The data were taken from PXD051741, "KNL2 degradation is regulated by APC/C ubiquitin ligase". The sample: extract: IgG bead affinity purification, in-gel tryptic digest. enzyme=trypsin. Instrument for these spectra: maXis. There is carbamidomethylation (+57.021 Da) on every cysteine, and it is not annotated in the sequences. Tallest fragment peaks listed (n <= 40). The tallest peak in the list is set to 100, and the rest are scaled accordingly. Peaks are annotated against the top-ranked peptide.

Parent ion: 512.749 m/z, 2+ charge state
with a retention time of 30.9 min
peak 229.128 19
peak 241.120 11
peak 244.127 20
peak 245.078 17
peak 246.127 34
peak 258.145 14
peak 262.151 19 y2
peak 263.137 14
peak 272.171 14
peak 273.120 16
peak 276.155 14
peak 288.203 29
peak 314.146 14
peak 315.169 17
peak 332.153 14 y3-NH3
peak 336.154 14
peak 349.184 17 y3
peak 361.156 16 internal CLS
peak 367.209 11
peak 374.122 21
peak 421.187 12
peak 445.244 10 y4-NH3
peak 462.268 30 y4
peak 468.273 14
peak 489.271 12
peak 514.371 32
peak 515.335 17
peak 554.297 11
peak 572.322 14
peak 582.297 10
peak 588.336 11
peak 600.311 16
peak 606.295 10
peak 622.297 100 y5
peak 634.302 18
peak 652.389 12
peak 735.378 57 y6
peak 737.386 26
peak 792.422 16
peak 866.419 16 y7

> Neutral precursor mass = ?
M = (m/z − 1.00728) × 2 = 1023.483 Da.

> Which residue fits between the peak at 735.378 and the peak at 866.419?
The peaks are 131.041 apart, matching methionine (M) with residue mass 131.040.

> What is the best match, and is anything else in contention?
1. SAMLCLSSR	confident, 99%